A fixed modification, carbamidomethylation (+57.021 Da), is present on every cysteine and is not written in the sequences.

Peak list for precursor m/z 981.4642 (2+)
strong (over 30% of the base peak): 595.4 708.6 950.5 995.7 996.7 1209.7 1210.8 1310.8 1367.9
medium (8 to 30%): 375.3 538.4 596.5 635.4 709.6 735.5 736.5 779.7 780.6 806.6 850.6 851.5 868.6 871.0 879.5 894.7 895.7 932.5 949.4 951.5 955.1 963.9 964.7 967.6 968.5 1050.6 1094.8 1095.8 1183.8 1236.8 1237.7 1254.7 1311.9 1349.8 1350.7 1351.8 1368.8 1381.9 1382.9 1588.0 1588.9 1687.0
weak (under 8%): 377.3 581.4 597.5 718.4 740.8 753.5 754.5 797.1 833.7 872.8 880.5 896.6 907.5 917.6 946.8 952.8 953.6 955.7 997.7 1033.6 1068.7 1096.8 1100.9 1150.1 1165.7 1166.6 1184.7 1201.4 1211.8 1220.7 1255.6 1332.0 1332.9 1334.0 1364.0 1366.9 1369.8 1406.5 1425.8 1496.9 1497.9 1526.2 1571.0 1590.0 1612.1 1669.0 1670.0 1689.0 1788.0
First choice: GFFNDATDVTDALGYVTR (confidence 99%)
Monoisotopic mass: 1960.9167 Da; Matched intensity: 76%; Bonds covered: 15 of 17; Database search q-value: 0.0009; Peptide ends: one end was not made by the enzyme; Order not fixed by the main ion series: G1-F2, F3-N4
What each peak is:
- y3, 375.3
- y4, 538.4
- y5, 595.4
- y6, 708.6
- y7, 779.7
- y8, 894.7
- y9, 995.7
- y10, 1094.8
- y11, 1209.7
- y12, 1310.8
- y13, 1381.9
- y14, 1496.9
- y16²⁺, 879.5
- b5, 581.4
- b7, 753.5
- b8, 868.6
- b9, 967.6
- b10, 1068.7
- b11, 1183.8
- b12, 1254.7
- b13, 1367.9
- b15, 1588.0
- b16, 1687.0
- b17, 1788.0
- b6-NH3, 635.4
- b7-H2O, 735.5
- b7-NH3, 736.5
- b8-H2O, 850.6
- b9-NH3, 950.5
- b10-H2O, 1050.6
- b11-H2O, 1165.7
- b11-NH3, 1166.6
- b12-NH3, 1237.7
- b13-H2O, 1349.8
- b13-NH3, 1350.7
- b16-H2O, 1669.0
- b16-NH3, 1670.0
- y5 13C, 596.5
- y6 13C, 709.6
- y7 13C, 780.6
- y8 13C, 895.7
- b9-NH3 13C, 951.5
- b9 13C, 968.5
- y9 13C, 996.7
- y10 13C, 1095.8
- b11 13C, 1184.7
- y11 13C, 1210.8
- b12 13C, 1255.6
- y12 13C, 1311.9
- b13-NH3 13C, 1351.8
- b13 13C, 1368.8
- y13 13C, 1382.9
- b15 13C, 1588.9

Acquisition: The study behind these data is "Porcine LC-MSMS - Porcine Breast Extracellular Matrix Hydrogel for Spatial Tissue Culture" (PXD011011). Species: Sus scrofa domesticus. Proteomic characterisation of the extracellular matrix extracted from decellularised porcine breast fatty tissue, used to make hydrogels and porous scaffolds for spatial culture of human breast cells. Decellularisation with detergents (conventional method versus a modified method) was followed by protein extraction with a urea/thiourea gradient and LC-MS/MS identification. Breast fatty tissue homogenised, defatted, decellularised with Triton X-100 or CHAPSO plus lipase, lyophilised; ECM proteins extracted with NaCl and urea/thiourea gradient, pooled, dialysed; LC-MS/MS on LTQ Orbitrap Elite. The sample: material: decellularized breast fatty tissue extracellular matrix. Proteolytic enzyme: trypsin. The peptides were measured on LTQ Orbitrap Elite. Expect fragment mass errors of up to 0.5 m/z.